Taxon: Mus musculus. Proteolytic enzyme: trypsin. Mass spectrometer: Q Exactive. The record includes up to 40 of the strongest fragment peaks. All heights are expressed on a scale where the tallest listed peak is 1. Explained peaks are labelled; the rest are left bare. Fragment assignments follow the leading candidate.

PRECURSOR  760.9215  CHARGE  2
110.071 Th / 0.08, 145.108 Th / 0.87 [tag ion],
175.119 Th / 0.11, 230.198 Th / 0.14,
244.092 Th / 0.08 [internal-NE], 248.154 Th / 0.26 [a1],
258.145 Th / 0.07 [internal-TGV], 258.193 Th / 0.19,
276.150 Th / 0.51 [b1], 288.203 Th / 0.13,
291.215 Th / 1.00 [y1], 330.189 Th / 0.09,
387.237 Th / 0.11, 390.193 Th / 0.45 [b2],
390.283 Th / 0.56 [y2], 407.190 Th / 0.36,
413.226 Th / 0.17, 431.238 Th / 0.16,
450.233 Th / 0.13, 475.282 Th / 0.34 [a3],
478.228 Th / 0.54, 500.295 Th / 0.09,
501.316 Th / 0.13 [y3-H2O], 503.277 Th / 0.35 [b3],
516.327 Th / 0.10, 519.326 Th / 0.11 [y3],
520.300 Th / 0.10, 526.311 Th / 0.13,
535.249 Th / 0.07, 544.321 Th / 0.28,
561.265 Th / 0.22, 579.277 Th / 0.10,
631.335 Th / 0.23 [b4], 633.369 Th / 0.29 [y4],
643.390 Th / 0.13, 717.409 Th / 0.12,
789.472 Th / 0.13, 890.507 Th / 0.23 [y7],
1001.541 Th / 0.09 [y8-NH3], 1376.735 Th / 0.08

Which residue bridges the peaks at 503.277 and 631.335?
With a residue mass of 128.059, glutamine (Q) matches the gap of 128.058.

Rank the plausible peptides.
  (+144.10)-MNLQTGVNEVK(+144.10) | 0.99